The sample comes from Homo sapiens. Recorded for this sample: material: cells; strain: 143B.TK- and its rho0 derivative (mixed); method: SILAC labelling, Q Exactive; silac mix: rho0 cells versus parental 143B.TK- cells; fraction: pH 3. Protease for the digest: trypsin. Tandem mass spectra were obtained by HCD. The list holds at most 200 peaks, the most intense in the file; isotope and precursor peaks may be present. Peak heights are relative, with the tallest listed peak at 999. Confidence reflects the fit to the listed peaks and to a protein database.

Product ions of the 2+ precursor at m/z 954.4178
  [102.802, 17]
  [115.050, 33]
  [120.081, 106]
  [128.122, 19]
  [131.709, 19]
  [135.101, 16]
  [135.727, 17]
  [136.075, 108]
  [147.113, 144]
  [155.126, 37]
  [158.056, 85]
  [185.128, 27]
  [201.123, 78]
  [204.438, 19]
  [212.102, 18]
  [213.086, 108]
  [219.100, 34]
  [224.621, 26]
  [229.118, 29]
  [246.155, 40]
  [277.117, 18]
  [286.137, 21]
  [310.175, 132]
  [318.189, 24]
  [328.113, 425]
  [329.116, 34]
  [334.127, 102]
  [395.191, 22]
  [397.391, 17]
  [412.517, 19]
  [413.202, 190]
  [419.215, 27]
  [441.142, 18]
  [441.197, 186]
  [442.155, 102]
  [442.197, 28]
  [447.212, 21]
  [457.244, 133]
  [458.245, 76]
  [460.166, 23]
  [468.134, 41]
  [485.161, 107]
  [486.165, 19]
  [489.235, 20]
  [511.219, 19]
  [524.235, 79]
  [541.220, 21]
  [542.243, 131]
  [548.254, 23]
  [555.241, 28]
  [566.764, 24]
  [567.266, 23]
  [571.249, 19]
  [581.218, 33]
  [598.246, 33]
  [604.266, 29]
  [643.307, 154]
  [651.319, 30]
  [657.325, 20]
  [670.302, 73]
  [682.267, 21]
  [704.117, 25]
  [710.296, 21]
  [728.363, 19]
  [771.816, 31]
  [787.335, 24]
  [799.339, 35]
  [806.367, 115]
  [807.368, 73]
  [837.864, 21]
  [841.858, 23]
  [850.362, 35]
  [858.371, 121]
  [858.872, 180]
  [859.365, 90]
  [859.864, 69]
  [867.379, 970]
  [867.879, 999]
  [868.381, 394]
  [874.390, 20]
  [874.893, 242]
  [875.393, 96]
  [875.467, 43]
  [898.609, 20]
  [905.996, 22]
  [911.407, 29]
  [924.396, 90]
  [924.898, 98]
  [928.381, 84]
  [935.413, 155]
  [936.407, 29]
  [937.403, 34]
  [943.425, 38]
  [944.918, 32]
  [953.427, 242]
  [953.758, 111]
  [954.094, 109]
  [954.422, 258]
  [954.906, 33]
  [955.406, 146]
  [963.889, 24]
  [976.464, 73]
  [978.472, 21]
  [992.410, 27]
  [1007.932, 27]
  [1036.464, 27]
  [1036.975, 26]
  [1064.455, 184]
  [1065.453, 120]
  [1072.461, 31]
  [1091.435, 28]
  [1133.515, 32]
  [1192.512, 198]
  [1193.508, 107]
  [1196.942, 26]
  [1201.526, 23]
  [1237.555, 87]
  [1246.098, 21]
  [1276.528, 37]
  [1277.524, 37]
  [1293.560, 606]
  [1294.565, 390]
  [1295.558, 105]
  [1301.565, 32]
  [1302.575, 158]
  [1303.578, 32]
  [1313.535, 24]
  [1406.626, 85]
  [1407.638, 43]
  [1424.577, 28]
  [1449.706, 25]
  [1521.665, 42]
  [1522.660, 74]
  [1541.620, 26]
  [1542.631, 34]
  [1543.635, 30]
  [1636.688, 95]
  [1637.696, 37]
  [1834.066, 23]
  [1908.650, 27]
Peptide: [Acetyl]-NTEDITQEEYGEFYK
Reliability: 0.90
Modified residues: acetylation on the N-terminus
Chemical formula: C84H118N18O33
Monoisotopic mass: 1906.8109 Da
Intensity explained: 47%
Backbone bonds with an ion: 10 of 14
Residues whose order the peaks leave open: N1-E3, D4-I5, G11-E12
What each peak is: y1 +K 147.11, y2 +Y 310.18, y3 +F 457.24, y5 +GE 643.31, y6 +Y 806.37, y7 +E 935.41, y8 +E 1064.46, y9 +Q 1192.51, y10 +T 1293.56, y12 +DI 1521.67, y10-NH3 1276.53, y14-H2O^2 867.38, int. DI-CO 201.12, int. DI 229.12, int. EF 277.12, immonium F 120.08, immonium Y 136.08, y3 M+1 458.25, y6 M+1 807.37, y14-H2O^2 M+1 867.88, y14-H2O^2 M+2 868.38, y8 M+1 1065.45, y9 M+1 1193.51, y10-NH3 M+1 1277.52, y10 M+1 1294.57, y10 M+2 1295.56, y12 M+1 1522.66